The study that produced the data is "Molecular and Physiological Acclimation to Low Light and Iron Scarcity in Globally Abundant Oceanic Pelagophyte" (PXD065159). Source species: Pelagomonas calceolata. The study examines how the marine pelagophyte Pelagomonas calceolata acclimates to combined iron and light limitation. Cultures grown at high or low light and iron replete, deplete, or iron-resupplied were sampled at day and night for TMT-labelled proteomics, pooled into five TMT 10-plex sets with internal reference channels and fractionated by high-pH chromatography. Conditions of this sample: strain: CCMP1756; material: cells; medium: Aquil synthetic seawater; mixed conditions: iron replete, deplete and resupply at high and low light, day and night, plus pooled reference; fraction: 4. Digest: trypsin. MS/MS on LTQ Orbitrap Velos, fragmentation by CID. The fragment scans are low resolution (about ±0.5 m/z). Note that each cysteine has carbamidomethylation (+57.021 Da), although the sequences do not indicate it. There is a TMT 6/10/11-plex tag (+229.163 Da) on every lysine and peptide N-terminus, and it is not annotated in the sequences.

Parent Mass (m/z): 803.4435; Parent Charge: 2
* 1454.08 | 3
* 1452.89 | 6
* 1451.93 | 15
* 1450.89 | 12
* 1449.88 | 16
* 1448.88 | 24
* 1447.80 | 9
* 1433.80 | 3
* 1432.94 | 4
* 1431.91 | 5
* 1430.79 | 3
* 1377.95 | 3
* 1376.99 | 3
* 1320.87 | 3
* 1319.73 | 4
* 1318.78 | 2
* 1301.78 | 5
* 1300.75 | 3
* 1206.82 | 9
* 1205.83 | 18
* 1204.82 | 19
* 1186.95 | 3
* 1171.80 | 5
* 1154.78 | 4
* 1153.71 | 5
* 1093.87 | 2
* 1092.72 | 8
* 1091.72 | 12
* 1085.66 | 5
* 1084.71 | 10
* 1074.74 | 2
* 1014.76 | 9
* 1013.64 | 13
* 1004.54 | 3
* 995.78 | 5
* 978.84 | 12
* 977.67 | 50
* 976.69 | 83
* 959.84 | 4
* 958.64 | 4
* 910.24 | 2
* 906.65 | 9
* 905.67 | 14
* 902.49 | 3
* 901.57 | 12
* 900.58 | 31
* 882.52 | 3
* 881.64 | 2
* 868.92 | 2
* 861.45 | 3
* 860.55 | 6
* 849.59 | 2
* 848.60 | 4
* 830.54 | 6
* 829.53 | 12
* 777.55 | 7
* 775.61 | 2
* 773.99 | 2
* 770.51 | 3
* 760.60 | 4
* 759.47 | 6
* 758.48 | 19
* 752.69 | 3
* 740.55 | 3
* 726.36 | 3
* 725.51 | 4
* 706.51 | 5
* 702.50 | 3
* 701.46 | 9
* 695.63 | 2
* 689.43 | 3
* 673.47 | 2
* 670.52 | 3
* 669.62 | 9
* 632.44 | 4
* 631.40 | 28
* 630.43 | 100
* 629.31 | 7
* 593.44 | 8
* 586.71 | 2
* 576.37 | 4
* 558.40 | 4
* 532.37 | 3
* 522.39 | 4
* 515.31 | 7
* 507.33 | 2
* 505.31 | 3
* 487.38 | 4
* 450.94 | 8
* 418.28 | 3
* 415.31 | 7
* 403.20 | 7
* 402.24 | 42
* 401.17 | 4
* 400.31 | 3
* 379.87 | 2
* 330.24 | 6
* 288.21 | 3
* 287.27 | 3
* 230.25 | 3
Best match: GDLDAGAAIASFLR
Probability correct: 99%
Calculated mass: 1604.8725 Da | Error: -0.0 ppm | Intensity explained: 70% | Backbone bonds with an ion: 13 of 13 | Protein: glutamate dehydrogenase (NADP(+)) (PCAL00307_LOCUS187, A0A7S3ZJ22) | Position in protein: 481-494 | Residues whose order the peaks leave open: none
Assigned peaks: y2+ +LR (288.21), y4+ +SF (522.39), y5+ +A (593.44), y6+ +I (706.51), y7+ +A (777.55), y8+ +A (848.60), y9+ +G (905.67), y10+ +A (976.69), y11+ +D (1091.72), y12+ +L (1204.82), y13+ +D (1319.73), b1+ +G (287.27), b2+ +D (402.24), b3+ +L (515.31), b4+ +D (630.43), b5+ +A (701.46), b6+ +G (758.48), b7+ +A (829.53), b8+ +A (900.58), b9+ +I (1013.64), b10+ +A (1084.71), b11+ +S (1171.80), b12+ +F (1318.78), b13+ +L (1431.91), y5-NH3+ (576.37), y10-H2O+ (958.64), y11-NH3+ (1074.74), b6-H2O+ (740.55), b8-H2O+ (882.52), b11-H2O+ (1153.71), b12-H2O+ (1300.75), a3+ (487.38), a5+ (673.47), b2+ iso1 (403.20), b4+ iso1 (631.40), b5+ iso1 (702.50), y8+ iso1 (849.59), b8+ iso1 (901.57), y9+ iso1 (906.65), y10+ iso1 (977.67), b9+ iso1 (1014.76), b10+ iso1 (1085.66), y11+ iso1 (1092.72), b11-H2O+ iso1 (1154.78), y12+ iso1 (1205.83), y13+ iso1 (1320.87), b13+ iso1 (1432.94)